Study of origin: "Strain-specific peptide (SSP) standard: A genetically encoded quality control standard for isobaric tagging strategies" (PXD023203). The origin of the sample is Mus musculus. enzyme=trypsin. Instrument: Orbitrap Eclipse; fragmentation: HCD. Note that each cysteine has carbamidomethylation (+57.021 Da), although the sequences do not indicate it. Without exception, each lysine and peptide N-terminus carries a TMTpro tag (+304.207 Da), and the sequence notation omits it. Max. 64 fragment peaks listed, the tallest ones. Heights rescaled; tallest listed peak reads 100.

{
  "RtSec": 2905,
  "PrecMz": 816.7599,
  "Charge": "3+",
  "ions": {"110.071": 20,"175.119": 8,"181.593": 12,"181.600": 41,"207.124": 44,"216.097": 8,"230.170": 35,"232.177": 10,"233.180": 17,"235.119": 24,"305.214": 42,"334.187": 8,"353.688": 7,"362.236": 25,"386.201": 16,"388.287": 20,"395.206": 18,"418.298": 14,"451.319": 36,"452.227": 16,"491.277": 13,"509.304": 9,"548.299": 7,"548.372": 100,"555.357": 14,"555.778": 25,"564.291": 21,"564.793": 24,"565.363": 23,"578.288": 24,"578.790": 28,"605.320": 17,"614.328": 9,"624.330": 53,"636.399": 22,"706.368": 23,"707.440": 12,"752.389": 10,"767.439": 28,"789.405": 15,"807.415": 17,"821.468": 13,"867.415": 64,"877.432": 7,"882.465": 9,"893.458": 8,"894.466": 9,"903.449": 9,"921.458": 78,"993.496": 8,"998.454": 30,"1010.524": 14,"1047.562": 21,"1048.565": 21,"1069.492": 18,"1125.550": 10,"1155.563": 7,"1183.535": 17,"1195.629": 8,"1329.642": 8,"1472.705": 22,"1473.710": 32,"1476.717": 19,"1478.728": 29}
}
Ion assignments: 451.32 [y1 +K]; 548.37 [y2 +P]; 821.47 [y5 +GSE]; 1047.56 [y7 +PE]; 362.24 [b1 +G]; 491.28 [b2 +E]; 548.30 [b3 +G]; 605.32 [b4 +G]; 706.37 [b5 +T]; 807.42 [b6 +T]; 921.46 [b7 +N]; 1155.56 [b9 +PH]; 578.29 [b9²⁺]; 789.41 [b6-H2O]; 903.45 [b7-H2O]; 877.43 [b15-H2O²⁺]; 893.46 [a7]; 216.10 [GGT internal]; 334.19 [PHV internal]; 110.07 [imm H]; 305.21 [tag ion]; 578.79 [b9²⁺ M+1]; 894.47 [a7 M+1]; 1048.57 [y7 M+1]
Putative IDs:
1) GEGGTTNPHVFPEGSEPK	99%
Calculated mass: 2447.2578 Da; Intensity explained: 40%; Backbone bonds with an ion: 12 of 17; From protein: Ubiquitin thioesterase OTUB1 (Otub1, Q7TQI3); Species: Mus musculus; Neutral mass: 2447.258 Da